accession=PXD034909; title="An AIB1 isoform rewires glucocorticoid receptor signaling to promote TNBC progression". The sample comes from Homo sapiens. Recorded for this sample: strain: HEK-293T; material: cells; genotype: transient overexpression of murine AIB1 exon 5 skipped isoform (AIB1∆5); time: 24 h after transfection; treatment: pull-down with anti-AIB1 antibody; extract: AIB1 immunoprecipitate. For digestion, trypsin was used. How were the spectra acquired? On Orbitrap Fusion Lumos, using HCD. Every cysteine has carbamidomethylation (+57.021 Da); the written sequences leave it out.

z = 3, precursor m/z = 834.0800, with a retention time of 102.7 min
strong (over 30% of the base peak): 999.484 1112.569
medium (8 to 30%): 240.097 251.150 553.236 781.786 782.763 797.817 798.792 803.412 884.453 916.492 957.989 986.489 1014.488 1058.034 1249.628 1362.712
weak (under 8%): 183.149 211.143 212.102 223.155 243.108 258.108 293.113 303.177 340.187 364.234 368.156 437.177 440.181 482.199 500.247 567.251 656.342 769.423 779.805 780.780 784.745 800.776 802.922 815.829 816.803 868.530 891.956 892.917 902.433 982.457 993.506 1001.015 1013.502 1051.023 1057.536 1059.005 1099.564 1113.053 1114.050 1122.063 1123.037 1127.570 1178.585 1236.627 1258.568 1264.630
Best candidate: EQQNAFYEILHLPNLT(+27.99)EEQR (prob. 35%)
Peak identities:
ion	m/z
y8	1014.49
b2-H2O	240.10
y17(2+)	1058.03
b5-H2O	553.24
b3-H2O	368.16
b2	258.11
y18(2+)	1122.06
y10	1264.63
y2	303.18
y9	1127.57
b4-H2O	482.20
y18-H2O(2+)	1113.05
y14(2+)	891.96
y16(2+)	1001.02